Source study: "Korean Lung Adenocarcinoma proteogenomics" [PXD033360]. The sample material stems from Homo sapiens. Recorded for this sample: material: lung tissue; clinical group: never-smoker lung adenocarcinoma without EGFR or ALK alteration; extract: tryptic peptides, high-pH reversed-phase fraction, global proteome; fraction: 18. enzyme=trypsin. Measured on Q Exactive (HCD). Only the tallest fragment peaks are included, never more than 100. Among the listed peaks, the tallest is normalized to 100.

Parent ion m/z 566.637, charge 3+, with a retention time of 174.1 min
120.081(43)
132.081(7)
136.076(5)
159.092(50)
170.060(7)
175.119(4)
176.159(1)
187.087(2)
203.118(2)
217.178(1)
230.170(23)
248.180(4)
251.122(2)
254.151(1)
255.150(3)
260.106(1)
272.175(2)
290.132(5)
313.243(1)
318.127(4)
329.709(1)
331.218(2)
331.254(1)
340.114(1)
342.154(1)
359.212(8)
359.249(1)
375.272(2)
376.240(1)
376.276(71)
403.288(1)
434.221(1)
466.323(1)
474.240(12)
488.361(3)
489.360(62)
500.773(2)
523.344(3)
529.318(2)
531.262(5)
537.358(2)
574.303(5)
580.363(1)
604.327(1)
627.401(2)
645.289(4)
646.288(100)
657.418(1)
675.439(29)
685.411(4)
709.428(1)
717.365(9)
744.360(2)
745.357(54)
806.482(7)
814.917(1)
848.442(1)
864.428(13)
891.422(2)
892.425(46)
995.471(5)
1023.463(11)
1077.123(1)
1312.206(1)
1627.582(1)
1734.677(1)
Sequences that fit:
- (+229.16)-EDGDVFMWLK(+229.16), probability 0.99
Molecular formula: C73[13C]8H122N14[15N]2O21S | Calculated mass: 1696.8900 Da | Share of listed intensity explained: 85% | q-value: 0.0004 | From protein: Protein sel-1 homolog 3 (SEL1L3, Q68CR1) | Position in protein: 672-681 | Organism: Homo sapiens | Residues whose order the peaks leave open: none
Peak assignments: 120.081 imm(F), 159.092 imm(W), 230.170 intact tag, 290.132 int MW-CO, 318.127 int MW, 329.709 y3-NH3++, 331.218 a1, 359.212 b1, 359.249 y1-NH3, 376.276 y1, 474.240 b2, 489.360 y2, 531.262 b3, 604.327 y8-NH3++, 646.288 b4, 675.439 y3, 717.365 a5, 745.357 b5, 806.482 y4, 864.428 a6, 892.425 b6, 995.471 a7, 1023.463 b7